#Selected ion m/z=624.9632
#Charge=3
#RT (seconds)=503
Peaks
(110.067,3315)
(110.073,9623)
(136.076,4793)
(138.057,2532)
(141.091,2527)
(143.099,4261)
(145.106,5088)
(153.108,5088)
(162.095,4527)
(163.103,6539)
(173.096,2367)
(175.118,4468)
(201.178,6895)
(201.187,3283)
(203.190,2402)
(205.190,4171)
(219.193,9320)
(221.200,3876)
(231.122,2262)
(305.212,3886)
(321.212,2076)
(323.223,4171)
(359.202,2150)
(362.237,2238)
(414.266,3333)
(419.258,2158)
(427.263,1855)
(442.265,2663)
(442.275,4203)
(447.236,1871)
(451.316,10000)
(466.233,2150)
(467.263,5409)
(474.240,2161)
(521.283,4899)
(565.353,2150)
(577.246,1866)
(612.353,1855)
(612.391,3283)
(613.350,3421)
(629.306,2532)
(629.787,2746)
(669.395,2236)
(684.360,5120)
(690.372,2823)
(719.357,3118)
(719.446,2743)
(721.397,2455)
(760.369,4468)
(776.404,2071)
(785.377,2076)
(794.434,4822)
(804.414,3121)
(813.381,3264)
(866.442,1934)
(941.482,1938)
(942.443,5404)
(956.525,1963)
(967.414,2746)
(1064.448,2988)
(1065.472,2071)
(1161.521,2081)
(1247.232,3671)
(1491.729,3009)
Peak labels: y1 +R = 175.12; y8^2 = 466.23; b2 +[iTRAQ8plex]-SE = 521.28; b3 +Y = 684.36; b4 +E = 813.38; b5 +E = 942.44; y7-H2O = 776.40; immonium H = 110.07; immonium Y = 136.08; tag ion = 305.21
Proposed peptide: [iTRAQ8plex]-SEYEEHGASYIQR (strong)
Monoisotopic mass: 1871.8957 Da | Precursor mass error: -14.9 ppm | Intensity explained: 20% | Cleavages seen: 5 of 12 | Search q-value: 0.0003 | Precursor neutral mass: 1871.868 Da | Residues the ladder does not order: S1-E2, H6-Q12

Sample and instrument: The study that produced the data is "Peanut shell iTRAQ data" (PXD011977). organism=Arachis hypogaea. Experimental condition: run type: fraction series; material: shell; extract: high-pH reversed-phase peptide fraction; itraq channels: mixed treatment conditions. Digestion enzyme: trypsin. The instrument was TripleTOF 5600.